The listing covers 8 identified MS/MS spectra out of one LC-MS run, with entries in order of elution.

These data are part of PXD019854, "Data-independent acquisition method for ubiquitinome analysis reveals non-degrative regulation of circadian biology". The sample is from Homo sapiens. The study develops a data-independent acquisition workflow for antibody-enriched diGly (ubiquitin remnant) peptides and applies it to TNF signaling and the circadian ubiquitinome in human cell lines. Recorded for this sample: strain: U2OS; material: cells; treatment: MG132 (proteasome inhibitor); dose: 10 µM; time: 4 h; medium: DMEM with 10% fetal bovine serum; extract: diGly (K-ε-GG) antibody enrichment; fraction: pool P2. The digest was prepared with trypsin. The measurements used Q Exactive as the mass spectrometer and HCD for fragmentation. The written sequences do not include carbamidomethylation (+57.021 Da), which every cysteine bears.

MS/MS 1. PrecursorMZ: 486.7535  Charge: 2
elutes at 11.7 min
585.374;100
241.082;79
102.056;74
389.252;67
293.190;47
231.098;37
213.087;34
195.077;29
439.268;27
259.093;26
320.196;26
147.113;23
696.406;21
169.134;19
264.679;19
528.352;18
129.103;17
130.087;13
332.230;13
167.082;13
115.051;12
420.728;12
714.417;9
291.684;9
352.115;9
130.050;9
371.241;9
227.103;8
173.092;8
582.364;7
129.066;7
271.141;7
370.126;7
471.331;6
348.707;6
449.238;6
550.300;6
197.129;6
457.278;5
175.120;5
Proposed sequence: EEEPVK[GG]K [firm, 98%]
Error: +0.1 ppm | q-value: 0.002
Fragment matches:
102.056  a1
129.103  y1-H2O
130.087  y1-NH3
147.113  y1
169.134  PV-CO internal
197.129  PV internal
227.103  EP internal
231.098  a2
241.082  b2-H2O
259.093  b2
293.190  y4(2+)
348.707  y5-H2O(2+)
370.126  b3-H2O
371.241  y2-H2O
389.252  y2
439.268  PVK[GG] internal
585.374  y4
696.406  y5-H2O
714.417  y5

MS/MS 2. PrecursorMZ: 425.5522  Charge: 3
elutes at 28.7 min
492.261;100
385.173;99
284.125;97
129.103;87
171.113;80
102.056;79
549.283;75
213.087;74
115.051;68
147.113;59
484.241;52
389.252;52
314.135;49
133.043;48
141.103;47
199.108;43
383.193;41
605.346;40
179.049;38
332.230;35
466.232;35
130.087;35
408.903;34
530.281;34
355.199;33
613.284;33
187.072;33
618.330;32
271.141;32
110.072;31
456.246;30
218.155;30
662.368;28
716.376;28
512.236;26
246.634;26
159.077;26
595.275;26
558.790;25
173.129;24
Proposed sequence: TPDAVELCK[GG]K [firm, 99%]
Error: +0.9 ppm | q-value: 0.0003 | Organism: Homo sapiens
Fragment matches:
102.056  E immonium
129.103  y1-H2O
130.087  y1-NH3
133.043  C(cam) immonium
147.113  y1
171.113  a2
199.108  b2
284.125  PDA internal
314.135  b3
383.193  PDAV internal
385.173  b4
389.252  y2
456.246  a5
466.232  b5-H2O
484.241  b5
512.236  PDAVE internal
549.283  y3
595.275  b6-H2O
613.284  b6
662.368  y4

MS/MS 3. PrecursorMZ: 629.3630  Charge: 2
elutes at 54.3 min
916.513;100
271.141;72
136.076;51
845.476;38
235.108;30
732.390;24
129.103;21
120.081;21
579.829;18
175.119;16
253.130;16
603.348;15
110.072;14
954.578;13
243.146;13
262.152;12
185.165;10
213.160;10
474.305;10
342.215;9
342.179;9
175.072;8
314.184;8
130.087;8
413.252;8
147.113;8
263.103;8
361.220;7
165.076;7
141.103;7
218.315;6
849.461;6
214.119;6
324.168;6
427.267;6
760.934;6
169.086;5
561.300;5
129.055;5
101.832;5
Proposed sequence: VK[GG]ALEELVSR [firm, 99%]
Error: +2.1 ppm | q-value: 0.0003 | Organism: Homo sapiens
Fragment matches:
175.119  y1
262.152  y2
342.215  b2
361.220  y3
413.252  b3
427.267  K[GG]AL internal
474.305  y4
579.829  y9(2+)
603.348  y5
732.390  y6
845.476  y7
916.513  y8

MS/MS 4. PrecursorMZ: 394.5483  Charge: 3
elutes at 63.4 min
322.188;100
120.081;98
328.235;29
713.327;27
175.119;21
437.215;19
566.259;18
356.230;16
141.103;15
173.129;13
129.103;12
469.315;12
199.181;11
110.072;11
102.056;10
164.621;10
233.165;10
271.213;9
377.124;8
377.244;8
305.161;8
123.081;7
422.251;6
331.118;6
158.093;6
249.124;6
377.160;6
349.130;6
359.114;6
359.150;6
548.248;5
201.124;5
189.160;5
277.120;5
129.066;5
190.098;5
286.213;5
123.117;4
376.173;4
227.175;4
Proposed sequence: K[GG]ILFEDFR [firm, 99%]
Error: -0.8 ppm | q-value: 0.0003 | Organism: Homo sapiens
Fragment matches:
102.056  E immonium
120.081  F immonium
158.093  y1-NH3
175.119  y1
199.181  IL-CO internal
227.175  IL internal
249.124  FE-CO internal
277.120  FE internal
305.161  y2-NH3
322.188  y2
328.235  a2
356.230  b2
437.215  y3
469.315  b3
548.248  y4-H2O
566.259  y4
713.327  y5

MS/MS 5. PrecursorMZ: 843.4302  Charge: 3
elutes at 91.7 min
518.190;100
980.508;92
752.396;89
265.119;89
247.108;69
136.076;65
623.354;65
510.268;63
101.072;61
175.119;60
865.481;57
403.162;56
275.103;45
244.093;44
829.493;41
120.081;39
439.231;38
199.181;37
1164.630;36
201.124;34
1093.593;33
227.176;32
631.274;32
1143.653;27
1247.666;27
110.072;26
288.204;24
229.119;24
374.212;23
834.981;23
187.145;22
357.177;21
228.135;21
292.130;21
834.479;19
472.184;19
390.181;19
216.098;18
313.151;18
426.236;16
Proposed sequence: EYQDLLNVK[GG]M[Oxidation]ALDIEIATYR [good, 90%]
Error: +2.3 ppm | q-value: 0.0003 | Organism: Homo sapiens
Fragment matches:
101.072  Q immonium
136.076  Y immonium
175.119  y1
199.181  LL-CO internal
201.124  DL-CO internal
216.098  QD-CO internal
227.176  LL internal
228.135  LN internal
229.119  DL internal
244.093  QD internal
265.119  a2
275.103  b2-H2O
292.130  YQ internal
357.177  QDL internal
390.181  K[GG]M[Oxidation] internal
403.162  b3-H2O
439.231  y3
510.268  y4
518.190  b4-H2O
623.354  y5
631.274  b5-H2O
752.396  y6
865.481  y7
980.508  y8
1093.593  y9
1164.630  y10
1247.666  y11-CH4SO

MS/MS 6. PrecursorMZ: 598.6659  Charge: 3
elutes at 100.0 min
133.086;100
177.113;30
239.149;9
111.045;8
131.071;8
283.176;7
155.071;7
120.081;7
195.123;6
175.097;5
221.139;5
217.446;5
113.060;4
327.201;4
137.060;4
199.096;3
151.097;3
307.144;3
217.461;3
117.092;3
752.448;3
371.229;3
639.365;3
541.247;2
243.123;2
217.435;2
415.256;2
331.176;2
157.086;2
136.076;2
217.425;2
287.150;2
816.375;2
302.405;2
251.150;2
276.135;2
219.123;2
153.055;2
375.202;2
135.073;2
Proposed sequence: LHFQLLLLFQAYCK [good, 90%]
Error: +3.4 ppm | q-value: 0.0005 | Organism: Homo sapiens
Fragment matches:
120.081  F immonium
136.076  Y immonium
251.150  b2
307.144  y2
541.247  y4
639.365  b5
752.448  b6
816.375  y6

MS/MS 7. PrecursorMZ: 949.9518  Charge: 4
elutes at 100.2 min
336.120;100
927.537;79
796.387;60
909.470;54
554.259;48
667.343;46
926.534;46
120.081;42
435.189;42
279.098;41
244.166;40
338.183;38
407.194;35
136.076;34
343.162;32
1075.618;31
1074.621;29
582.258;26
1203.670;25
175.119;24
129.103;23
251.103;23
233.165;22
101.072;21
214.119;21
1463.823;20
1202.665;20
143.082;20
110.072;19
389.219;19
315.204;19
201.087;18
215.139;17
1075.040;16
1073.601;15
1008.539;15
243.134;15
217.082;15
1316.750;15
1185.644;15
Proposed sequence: AAAEISM[Oxidation]GTEVSEEDICNILHLCTQVIEISEYR [good, 90%]
Error: +3.7 ppm | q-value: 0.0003 | Organism: Homo sapiens
Fragment matches:
101.072  Q immonium
110.072  H immonium
136.076  Y immonium
143.082  b2
175.119  y1
214.119  b3
338.183  y2
343.162  b4
554.259  y4
667.343  y5
796.387  y6
909.470  y7
1008.539  y8
Looks chimeric with: DYGVFIQFPSGLSGLAPK [z=2] - y2 244.166, b2 279.098, y3 315.204, b3 336.120, b4 435.189, b5 582.258, y10 926.534, y11 1073.601

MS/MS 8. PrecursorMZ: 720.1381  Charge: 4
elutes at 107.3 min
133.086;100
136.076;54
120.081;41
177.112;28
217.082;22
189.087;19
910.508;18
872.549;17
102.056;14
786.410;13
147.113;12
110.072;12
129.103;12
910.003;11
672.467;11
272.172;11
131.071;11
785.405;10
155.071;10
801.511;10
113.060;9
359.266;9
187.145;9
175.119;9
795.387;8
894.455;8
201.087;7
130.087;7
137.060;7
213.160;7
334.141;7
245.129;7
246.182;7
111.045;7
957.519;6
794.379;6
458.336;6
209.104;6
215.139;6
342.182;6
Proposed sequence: SEFGEVFLAK[GG]AQGLEEGVAETLVLVK [good, 90%]
Error: +2.1 ppm | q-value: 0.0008 | Organism: Homo sapiens
Fragment matches:
102.056  E immonium
120.081  F immonium
129.103  y1-H2O
130.087  y1-NH3
147.113  y1
189.087  a2
217.082  b2
246.182  y2
334.141  EFG internal
359.266  y3
458.336  y4
672.467  y6
801.511  y7
872.549  y8